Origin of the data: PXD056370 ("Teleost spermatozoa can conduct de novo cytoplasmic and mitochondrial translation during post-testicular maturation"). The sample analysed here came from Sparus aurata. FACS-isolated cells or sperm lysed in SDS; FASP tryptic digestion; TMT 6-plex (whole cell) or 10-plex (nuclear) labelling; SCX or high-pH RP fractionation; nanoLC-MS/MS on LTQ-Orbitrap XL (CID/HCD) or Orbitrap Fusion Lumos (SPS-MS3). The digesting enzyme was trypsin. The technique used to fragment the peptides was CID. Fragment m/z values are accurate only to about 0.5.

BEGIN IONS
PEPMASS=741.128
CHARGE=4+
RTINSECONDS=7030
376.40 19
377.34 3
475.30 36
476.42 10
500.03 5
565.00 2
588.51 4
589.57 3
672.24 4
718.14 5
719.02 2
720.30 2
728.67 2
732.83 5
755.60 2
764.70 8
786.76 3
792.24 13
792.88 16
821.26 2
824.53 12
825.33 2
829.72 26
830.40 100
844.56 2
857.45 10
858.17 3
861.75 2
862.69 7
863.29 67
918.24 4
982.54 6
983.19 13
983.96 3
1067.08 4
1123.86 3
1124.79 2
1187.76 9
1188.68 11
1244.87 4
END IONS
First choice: AYHEQLSVAEITNAC(+57.02)FEPANQLVK(+229.16)
ID confidence: 99%
Theoretical neutral mass: 2960.4905 Da
Matched intensity: 54%
Bonds covered: 10 of 23
Fragment annotation:
- y1, 376.40
- y1 M+1, 377.34
- y2, 475.30
- y2 M+1, 476.42
- y7++, 500.03
- y3, 588.51
- b12++, 672.24
- y10++, 718.14
- b14-H2O++, 755.60
- b14++, 764.70
- b7, 829.72
- y5, 830.40
- b15++, 844.56
- b20++, 1123.86
- b21++, 1187.76